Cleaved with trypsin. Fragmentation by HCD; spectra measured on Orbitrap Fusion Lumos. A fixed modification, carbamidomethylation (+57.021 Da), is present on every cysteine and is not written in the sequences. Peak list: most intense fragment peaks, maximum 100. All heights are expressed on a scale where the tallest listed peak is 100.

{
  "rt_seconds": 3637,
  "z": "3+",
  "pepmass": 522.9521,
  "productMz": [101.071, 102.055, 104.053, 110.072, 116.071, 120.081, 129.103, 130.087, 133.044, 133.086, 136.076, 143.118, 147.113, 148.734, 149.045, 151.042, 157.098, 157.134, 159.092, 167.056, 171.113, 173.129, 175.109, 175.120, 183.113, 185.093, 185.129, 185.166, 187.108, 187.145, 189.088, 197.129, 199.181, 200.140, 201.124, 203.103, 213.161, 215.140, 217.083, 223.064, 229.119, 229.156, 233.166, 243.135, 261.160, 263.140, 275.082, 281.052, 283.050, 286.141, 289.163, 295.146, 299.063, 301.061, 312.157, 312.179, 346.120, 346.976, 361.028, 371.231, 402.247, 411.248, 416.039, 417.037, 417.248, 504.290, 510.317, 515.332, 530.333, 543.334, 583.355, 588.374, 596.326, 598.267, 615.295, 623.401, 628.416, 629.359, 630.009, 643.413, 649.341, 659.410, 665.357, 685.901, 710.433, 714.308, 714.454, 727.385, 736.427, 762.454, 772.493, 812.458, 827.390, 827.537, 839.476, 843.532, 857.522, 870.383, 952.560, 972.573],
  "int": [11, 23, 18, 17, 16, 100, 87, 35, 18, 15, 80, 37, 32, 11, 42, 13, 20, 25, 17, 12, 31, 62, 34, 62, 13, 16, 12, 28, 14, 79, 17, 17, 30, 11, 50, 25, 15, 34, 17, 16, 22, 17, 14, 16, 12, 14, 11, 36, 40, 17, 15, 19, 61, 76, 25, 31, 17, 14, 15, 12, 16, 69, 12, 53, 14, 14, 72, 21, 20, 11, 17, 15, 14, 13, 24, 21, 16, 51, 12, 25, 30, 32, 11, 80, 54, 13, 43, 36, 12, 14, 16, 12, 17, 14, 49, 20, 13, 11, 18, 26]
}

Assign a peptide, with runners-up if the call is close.
* IGVCNALESLVVHR (near certain, 99%)

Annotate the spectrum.
y1	175.120
y2	312.179
y3	411.248
y4	510.317
y5	623.401
y6	710.433
y7	839.476
y8	952.560
y11^2	649.341
y13^2	727.385
b2	171.113
b6	615.295
b6-17	598.267
a2	143.118
internal CNA	346.120
E immonium	102.055
H immonium	110.072
C(cam) immonium	133.044

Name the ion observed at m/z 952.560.
m/z 952.560 is identified as y8, representing the last 8 residues (LESLVVHR), charge 1+.

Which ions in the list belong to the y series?
y1, y2, y3, y4, y5, y6, y7, y8, y11 and y13.

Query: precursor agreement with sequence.
Since the calculated m/z is 522.9522, the error works out to -0.2 ppm.